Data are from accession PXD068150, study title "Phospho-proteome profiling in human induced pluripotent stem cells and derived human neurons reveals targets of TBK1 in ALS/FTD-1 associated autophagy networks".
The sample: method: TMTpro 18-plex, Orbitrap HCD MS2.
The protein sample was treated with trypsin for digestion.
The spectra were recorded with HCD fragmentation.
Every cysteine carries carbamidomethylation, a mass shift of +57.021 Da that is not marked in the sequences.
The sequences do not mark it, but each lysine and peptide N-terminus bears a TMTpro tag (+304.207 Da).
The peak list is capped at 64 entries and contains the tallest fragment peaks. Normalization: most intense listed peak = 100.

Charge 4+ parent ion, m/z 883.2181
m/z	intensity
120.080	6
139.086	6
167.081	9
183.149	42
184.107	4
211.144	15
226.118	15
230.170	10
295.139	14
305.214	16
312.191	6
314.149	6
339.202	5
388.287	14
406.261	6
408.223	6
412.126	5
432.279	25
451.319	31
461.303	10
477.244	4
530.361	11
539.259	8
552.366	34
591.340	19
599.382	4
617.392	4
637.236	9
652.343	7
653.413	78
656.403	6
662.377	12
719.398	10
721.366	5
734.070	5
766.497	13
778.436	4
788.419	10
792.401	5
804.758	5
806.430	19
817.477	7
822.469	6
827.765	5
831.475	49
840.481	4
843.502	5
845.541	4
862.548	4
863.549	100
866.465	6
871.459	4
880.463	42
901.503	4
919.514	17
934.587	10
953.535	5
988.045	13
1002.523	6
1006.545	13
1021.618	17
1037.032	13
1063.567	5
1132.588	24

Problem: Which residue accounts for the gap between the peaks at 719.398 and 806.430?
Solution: They sit 87.032 apart, and that matches serine (S) (residue mass 87.032).

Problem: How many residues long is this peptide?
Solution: Residues: 25.

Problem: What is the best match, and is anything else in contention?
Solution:
* TGQAGSLSGS[Phospho]PKPFS[Phospho]PQLSAPITTK	99%

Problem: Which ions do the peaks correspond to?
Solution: y5 at 863.549, y3 at 653.413, b12-H3PO4²⁺ at 831.475, b12²⁺ at 880.463, PI-CO internal at 183.149, y2 at 552.366, y1 at 451.319, y5²⁺ at 432.279, b10-H3PO4 at 1132.588, b6 at 806.430, b3 at 591.340, b7 at 919.514, y7 at 1021.618, tag ion at 305.214, PI internal at 211.144, PQ internal at 226.118, b15-H3PO4²⁺ at 1037.032, y4 at 766.497, b8 at 1006.545, b4 at 662.377, PK internal at 530.361, y6 at 934.587, b5 at 719.398, b6-H2O at 788.419, PFS[Phospho]PQ internal at 637.236, b1 at 406.261, b14²⁺ at 1002.523, PIT internal at 312.191, immonium F at 120.080, PFS[Phospho] internal at 412.126, b14-H3PO4²⁺ at 953.535, b9 at 1063.567, PQL internal at 339.202, a6 at 778.436, b12-H2O²⁺ at 871.459, b7-H2O at 901.503, y5-H2O at 845.541

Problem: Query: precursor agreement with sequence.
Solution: -0.5 ppm, based on a calculated m/z of 883.2186.

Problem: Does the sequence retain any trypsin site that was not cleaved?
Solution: None present.

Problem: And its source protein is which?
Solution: MYND-type zinc finger-containing chromatin reader ZMYND8 (ZMYND8, Q9ULU4), residues 481 to 505.